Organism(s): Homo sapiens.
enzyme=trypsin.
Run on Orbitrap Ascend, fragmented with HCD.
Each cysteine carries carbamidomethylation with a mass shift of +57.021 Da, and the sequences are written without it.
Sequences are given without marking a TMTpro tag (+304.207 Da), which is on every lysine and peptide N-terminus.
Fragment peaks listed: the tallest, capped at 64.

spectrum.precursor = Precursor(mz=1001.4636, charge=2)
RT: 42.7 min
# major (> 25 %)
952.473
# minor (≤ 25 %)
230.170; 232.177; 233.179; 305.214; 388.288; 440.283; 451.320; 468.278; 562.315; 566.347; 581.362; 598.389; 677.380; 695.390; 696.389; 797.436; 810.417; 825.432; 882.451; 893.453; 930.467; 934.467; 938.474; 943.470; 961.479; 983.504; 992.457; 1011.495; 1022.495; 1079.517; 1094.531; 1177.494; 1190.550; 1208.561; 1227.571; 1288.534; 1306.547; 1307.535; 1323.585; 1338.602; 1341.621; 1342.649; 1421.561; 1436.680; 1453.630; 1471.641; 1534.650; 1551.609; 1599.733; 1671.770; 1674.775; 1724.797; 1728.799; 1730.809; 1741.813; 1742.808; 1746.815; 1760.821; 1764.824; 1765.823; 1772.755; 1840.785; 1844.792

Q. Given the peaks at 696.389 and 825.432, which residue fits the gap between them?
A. The peaks are 129.043 apart, matching glutamate (E) with residue mass 129.043.

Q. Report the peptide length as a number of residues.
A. Residues: 11.

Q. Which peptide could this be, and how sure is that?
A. YLDEGET(ph)DEDK, probability 99%

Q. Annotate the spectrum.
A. 305.214 (intact tag), 440.283 (a1), 451.320 (y1), 468.278 (b1), 566.347 (y2), 581.362 (b2), 677.380 (y3-H2O), 695.390 (y3), 696.389 (b3), 797.436 (a4), 810.417 (y4), 825.432 (b4), 882.451 (b5), 893.453 (y5-H3PO4), 952.473 (prec-H3PO4 2+), 983.504 (a6), 992.457 (prec-H2O 2+), 1011.495 (b6), 1022.495 (y6-H3PO4), 1079.517 (y7-H3PO4), 1094.531 (b7-H3PO4), 1177.494 (y7), 1208.561 (y8-H3PO4), 1288.534 (y8-H2O), 1306.547 (y8), 1307.535 (b8), 1323.585 (y9-H3PO4), 1338.602 (b9-H3PO4), 1421.561 (y9), 1436.680 (y10-H3PO4), 1453.630 (b10-H3PO4), 1534.650 (y10), 1551.609 (b10)

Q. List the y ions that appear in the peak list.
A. y1, y2, y3, y4, y7, y8, y9 and y10.

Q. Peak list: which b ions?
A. b1, b2, b3, b4, b5, b6, b8 and b10.